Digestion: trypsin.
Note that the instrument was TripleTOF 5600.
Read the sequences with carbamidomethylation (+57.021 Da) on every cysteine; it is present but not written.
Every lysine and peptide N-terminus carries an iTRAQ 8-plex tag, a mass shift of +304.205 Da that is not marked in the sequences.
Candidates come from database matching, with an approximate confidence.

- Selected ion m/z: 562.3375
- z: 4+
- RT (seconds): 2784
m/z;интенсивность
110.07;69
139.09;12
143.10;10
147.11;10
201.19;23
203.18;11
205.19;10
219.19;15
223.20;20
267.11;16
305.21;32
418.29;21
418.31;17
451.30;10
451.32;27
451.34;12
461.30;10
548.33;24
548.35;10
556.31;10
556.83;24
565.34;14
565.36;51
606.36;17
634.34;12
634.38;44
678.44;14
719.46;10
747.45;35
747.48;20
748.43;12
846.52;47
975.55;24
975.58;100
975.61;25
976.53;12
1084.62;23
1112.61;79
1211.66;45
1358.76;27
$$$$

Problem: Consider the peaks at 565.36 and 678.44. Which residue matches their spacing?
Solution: Peak-to-peak difference 113.08; matches leucine or isoleucine (L/I), residue mass 113.08.

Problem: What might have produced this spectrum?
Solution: LSELVEHVFPLLNK (prob. 0.99)

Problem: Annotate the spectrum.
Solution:
imm(H) 110.07
internal EH 267.11
whole tag 305.21
b1 418.29
y1 451.32
y2-NH3 548.33
y2 565.36
b8 2+ 606.36
b3 634.38
y3 678.44
a4 719.46
b4 747.45
b5 846.52
b6 975.58
a7 1084.62
b7 1112.61
b9 1358.76

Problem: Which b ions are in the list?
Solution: b1, b3, b4, b5, b6, b7, b8 and b9.